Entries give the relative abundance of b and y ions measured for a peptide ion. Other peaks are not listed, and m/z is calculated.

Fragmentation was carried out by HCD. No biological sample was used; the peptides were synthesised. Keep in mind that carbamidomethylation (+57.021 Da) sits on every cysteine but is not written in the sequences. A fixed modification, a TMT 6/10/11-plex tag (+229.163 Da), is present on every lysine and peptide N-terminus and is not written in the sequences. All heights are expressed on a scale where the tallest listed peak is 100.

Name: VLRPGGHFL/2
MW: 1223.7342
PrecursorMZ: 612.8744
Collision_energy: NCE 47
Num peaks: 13
132.102 7 y1
279.170 12 y2
329.239 100 b1
405.263 7 b6++
416.229 17 y3
442.323 52 b2
473.793 13 b7++
530.272 8 y5
598.424 7 b3
627.325 49 y6
783.426 7 y7
809.519 16 b6
896.510 8 y8

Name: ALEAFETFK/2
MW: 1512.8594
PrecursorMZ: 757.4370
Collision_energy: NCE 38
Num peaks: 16
301.207 91 b1
376.276 61 y1
414.291 52 b2
523.344 42 y2
543.334 100 b3
614.371 63 b4
624.392 57 y3
753.434 33 y4
761.440 36 b5
890.482 45 b6
900.503 27 y5
971.540 36 y6
991.530 21 b7
1100.583 25 y7
1138.598 7 b8
1213.667 22 y8

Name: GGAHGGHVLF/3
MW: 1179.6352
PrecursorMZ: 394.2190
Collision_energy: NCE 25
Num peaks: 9
166.086 8 y1
276.658 2 b4++
279.170 6 y2
402.209 100 b7++
415.250 4 b3
451.743 42 b8++
508.285 5 b9++
552.309 1 b4
666.352 3 b6

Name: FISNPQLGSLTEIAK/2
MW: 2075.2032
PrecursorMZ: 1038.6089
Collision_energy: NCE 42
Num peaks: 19
376.276 44 y1
377.239 100 b1
447.313 34 y2
490.323 41 b2
560.397 14 y3
577.355 29 b3
689.440 7 y4
691.398 32 b4
788.450 4 b5
790.487 7 y5
903.571 3 y6
916.509 8 b6
990.603 2 y7
1029.593 3 b7
1047.625 6 y8
1086.615 2 b8
1160.709 3 y9
1173.646 1 b9
1385.820 2 y11

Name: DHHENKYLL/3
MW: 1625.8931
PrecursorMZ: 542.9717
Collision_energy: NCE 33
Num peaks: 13
245.186 5 y2
310.161 41 b3++
345.197 82 b1
374.682 41 b4++
431.704 18 b5++
482.256 100 b2
573.329 32 y7++
610.333 9 b6++
619.315 18 b3
641.859 36 y8++
765.507 14 y4
879.550 32 y5
1008.593 23 y6